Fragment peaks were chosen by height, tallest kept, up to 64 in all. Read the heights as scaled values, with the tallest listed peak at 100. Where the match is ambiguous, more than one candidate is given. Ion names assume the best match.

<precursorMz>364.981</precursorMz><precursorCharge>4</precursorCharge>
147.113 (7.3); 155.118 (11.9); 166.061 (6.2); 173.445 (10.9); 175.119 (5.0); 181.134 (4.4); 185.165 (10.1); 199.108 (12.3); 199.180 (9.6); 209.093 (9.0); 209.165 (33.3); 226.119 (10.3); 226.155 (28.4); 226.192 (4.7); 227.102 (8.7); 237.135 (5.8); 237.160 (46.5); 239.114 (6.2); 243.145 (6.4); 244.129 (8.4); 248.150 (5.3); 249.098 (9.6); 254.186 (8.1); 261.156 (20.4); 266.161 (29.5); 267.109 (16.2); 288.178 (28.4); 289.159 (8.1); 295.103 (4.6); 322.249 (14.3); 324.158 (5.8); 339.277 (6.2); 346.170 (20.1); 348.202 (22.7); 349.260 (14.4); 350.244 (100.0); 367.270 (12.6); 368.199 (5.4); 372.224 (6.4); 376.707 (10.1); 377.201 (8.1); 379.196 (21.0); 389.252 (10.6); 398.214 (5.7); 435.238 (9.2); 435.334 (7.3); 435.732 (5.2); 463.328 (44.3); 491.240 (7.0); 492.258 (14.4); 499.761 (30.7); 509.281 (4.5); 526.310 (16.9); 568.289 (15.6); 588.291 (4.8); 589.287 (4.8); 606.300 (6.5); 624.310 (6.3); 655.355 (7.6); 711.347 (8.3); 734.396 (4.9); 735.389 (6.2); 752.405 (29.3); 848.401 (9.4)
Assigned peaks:
147.113 → y(1)
155.118 → b(1)
199.108 → internal-PE-28
209.093 → internal-PE-18
226.155 → internal-PK
226.192 → a(2)
227.102 → internal-PE
237.160 → b(2)-17
239.114 → internal-EH-28
243.145 → y(2)-18
244.129 → y(2)-17
249.098 → internal-EH-18
254.186 → b(2)
261.156 → y(2)
266.161 → internal-HK
267.109 → internal-EH
339.277 → a(3)
349.260 → b(3)-18
350.244 → b(3)-17
367.270 → b(3)
372.224 → y(3)-17
376.707 → y(6)^2+
389.252 → y(3)
463.328 → b(4)-17
492.258 → internal-KPEH
509.281 → y(4)-17
526.310 → y(4)
606.300 → internal-PEHKN
655.355 → y(5)
734.396 → y(6)-18
752.405 → y(6)
Candidates: {"[+26.0157]-KVLLPKPEHKNK": "high"}
Modifications: an acetaldehyde adduct on the N-terminus | Calculated mass: 1455.8926 Da | Share of listed intensity explained: 59% | Cleavages seen: 9 of 11 | Organism: Clostridioides difficile | Observed mass: 1455.895 Da | Order taken from the database: L4-K6

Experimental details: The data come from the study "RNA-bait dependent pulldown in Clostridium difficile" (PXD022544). Species: Clostridioides difficile 630. Bait RNAs coupled to adaptor-biotin streptavidin Dynabeads M-270; lysate applied, washed, eluted with LDS sample buffer; LC-MS/MS on Orbitrap Fusion. Recorded for this sample: strain: 630; material: cell lysate; extract: RNA-bait pull-down eluate (streptavidin beads). Proteolysis: trypsin. Fragmentation: HCD; instrument: Orbitrap Fusion.